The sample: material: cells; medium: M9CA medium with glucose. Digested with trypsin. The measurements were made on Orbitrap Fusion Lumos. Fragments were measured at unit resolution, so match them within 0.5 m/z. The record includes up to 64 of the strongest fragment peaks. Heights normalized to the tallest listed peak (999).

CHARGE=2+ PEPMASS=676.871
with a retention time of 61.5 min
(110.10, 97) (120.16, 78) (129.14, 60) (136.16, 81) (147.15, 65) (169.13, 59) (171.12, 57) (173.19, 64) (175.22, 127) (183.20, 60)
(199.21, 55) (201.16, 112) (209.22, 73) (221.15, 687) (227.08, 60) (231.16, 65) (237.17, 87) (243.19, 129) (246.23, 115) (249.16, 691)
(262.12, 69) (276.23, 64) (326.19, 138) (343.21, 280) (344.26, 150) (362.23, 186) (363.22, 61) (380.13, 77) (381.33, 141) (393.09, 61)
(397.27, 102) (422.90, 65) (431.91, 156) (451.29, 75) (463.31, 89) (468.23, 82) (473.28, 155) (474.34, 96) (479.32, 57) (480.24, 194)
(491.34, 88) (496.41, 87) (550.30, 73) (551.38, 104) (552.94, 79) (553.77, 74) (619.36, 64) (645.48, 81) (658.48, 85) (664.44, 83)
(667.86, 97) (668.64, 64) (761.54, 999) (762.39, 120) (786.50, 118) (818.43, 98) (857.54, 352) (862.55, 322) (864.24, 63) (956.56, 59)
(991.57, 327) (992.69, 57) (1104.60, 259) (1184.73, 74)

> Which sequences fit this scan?
TFLETPLAHPAR
How sure: 99%

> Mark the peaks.
m/z 761.54: y7
m/z 249.16: b2
m/z 221.15: a2
m/z 991.57: y9
m/z 862.55: y8
m/z 343.21: y3
m/z 1104.60: y10
m/z 480.24: y4
m/z 362.23: b3
m/z 431.91: y8++
m/z 473.28: b4-H2O
m/z 381.33: y7++
m/z 326.19: y3-NH3
m/z 175.22: y1
m/z 762.39: y7 isotope
m/z 246.23: y2
m/z 551.38: y5
m/z 667.86: parent-H2O++
m/z 110.10: Imm-H
m/z 463.31: a4 or y4-NH3
m/z 491.34: b4
m/z 496.41: y9++
m/z 664.44: y6
m/z 552.94: y10++
m/z 120.16: Imm-F
m/z 422.90: y8-H2O++
m/z 231.16: b2-H2O
m/z 363.22: b3 isotope